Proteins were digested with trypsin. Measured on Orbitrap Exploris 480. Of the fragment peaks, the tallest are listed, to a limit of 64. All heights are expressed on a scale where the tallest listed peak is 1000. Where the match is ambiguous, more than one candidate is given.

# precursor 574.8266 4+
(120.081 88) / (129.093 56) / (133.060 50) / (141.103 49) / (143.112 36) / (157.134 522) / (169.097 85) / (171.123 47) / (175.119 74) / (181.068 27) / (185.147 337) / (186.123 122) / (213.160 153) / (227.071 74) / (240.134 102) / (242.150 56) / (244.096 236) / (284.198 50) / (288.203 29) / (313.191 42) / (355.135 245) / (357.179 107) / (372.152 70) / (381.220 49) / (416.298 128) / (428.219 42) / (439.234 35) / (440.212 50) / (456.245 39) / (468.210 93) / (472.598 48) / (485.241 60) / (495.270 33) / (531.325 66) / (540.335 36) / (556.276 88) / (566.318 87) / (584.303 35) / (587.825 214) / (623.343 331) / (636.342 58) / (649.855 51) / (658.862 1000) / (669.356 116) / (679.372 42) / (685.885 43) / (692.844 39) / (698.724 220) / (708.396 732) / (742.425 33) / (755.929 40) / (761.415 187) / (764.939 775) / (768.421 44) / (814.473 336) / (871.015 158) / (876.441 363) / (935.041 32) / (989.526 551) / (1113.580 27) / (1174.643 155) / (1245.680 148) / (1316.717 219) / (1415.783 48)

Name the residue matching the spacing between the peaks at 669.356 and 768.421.
The spacing comes out at 99.065. That corresponds to valine (V), residue mass 99.068.

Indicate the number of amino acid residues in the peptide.
Residue count: 20.

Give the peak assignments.
658.862 y11^2, 764.939 y13^2, 708.396 y12^2, 989.526 y8, 157.134 a2, 876.441 y7, 814.473 y14^2, 623.343 y10^2, 1316.717 y11, 587.825 y9^2, 761.415 y6, 871.015 y15^2, 1174.643 y9, 213.160 int LV, 1245.680 y10, 416.298 y3, 669.356 b6, 357.179 int LQD, 556.276 b5, 175.119 y1, 372.152 int QDQ, 531.325 y4, 242.150 int LQ, 649.855 y11-H2O^2, 284.198 int LVA, 1415.783 y12, 472.598 y12^3, 768.421 b7, 755.929 y13-H2O^2, 456.245 int DQLV, 495.270 y8^2, 742.425 y19^3, 935.041 y16^2, 288.203 y2

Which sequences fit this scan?
ALQDQLVLVAAK[Carbamidomethyl]LDTEDKLR
Match probability: 90%

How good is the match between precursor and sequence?
Referenced to the computed m/z of 574.8272, the error is -1.1 ppm.